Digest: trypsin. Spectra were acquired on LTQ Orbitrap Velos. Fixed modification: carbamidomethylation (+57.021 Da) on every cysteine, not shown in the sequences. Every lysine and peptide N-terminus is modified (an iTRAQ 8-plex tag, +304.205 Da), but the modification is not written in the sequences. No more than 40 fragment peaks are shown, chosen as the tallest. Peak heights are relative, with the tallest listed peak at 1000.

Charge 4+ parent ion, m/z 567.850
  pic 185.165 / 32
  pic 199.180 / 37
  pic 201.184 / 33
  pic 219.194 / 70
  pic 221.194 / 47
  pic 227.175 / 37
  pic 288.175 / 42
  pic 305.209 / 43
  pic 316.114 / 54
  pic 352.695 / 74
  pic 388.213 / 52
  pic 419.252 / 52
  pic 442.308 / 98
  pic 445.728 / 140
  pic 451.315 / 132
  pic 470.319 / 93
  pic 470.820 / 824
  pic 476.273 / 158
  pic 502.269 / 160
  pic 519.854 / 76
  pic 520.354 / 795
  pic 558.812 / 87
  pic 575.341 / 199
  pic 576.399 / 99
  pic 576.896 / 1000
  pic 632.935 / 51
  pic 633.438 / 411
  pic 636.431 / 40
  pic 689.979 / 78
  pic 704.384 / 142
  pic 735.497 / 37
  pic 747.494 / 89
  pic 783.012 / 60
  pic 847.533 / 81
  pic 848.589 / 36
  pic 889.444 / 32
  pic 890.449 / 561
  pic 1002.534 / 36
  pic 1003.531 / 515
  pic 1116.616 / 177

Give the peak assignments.
mz,ion
451.32,y1
442.31,y2(2+)
470.82,y3(2+)
520.35,y4(2+)
576.90,y5(2+)
633.44,y6(2+)
689.98,y7(2+)
747.49,y8(2+)
783.01,y9(2+)
847.53,y10(2+)
419.25,b1
476.27,b2
575.34,b3
704.38,b4
890.45,b6
1003.53,b7
1116.62,b8
199.18,int(LI-CO)
227.18,int(LI)
316.11,int(EAD)
305.21,whole tag

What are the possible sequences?
NGVEADLILVGKK - 90%

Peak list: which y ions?
y1, y2, y3, y4, y5, y6, y7, y8, y9 and y10.

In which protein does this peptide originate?
ATP synthase gamma chain, chloroplastic (ATPC, Q41075), residues 166 to 178.

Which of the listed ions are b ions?
b1, b2, b3, b4, b6, b7 and b8.

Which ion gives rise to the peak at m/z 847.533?
m/z 847.533 is labelled y10(2+), which refers to the last 10 residues (EADLILVGKK), charge 2+.